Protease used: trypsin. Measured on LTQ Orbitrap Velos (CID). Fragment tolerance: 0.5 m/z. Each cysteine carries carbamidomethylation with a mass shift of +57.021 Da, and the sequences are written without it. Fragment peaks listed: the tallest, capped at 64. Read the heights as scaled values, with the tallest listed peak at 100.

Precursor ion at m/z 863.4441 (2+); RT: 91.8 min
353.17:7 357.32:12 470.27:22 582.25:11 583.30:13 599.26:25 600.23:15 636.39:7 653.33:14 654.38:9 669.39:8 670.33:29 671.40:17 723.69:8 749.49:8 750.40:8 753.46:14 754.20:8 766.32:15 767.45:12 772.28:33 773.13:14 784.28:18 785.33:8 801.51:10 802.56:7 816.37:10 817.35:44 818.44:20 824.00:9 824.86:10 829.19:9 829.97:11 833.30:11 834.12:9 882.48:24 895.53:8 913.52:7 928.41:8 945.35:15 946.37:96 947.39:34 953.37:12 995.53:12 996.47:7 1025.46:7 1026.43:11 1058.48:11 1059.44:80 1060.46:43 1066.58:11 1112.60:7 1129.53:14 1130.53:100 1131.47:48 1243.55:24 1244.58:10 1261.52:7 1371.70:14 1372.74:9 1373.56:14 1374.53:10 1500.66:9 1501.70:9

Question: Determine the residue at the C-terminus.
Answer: It is arginine (R).

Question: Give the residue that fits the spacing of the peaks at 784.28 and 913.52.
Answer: The spacing comes out at 129.24. That corresponds to glutamate (E), residue mass 129.04.

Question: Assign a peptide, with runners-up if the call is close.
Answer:
1) TQEQLALEM(ox)AELTAR(+6)	99%

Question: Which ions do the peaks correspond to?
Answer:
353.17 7 y3
357.32 12 unassigned
470.27 22 b4-17
582.25 11 b5-18
583.30 13 b5-17
599.26 25 unassigned
600.23 15 b5
636.39 7 unassigned
653.33 14 b6-18
654.38 9 unassigned
669.39 8 unassigned
670.33 29 unassigned
671.40 17 unassigned
723.69 8 unassigned
749.49 8 unassigned
750.40 8 unassigned
753.46 14 unassigned
754.20 8 unassigned
766.32 15 b7-18
767.45 12 unassigned
772.28 33 unassigned
773.13 14 unassigned
784.28 18 b7
785.33 8 b7 13C
801.51 10 unassigned
802.56 7 unassigned
816.37 10 unassigned
817.35 44 unassigned
818.44 20 unassigned
824.00 9 unassigned
824.86 10 unassigned
829.19 9 unassigned
829.97 11 unassigned
833.30 11 unassigned
834.12 9 unassigned
882.48 24 unassigned
895.53 8 b8-18
913.52 7 b8
928.41 8 unassigned
945.35 15 unassigned
946.37 96 unassigned
947.39 34 unassigned
953.37 12 unassigned
995.53 12 unassigned
996.47 7 unassigned
1025.46 7 unassigned
1026.43 11 unassigned
1058.48 11 unassigned
1059.44 80 unassigned
1060.46 43 unassigned
1066.58 11 unassigned
1112.60 7 unassigned
1129.53 14 unassigned
1130.53 100 unassigned
1131.47 48 unassigned
1243.55 24 b11-17
1244.58 10 b11-17 13C
1261.52 7 unassigned
1371.70 14 unassigned
1372.74 9 unassigned
1373.56 14 b12
1374.53 10 b12 13C
1500.66 9 unassigned
1501.70 9 unassigned

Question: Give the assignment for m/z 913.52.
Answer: The peak at m/z 913.52 is the ion b8, which here means the first 8 residues (TQEQLALE), charge 1+.

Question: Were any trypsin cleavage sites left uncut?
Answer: Zero missed sites.

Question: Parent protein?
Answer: Moesin (MSN, P26038), residues 413 to 427.

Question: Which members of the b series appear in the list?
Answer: b5, b7, b8 and b12.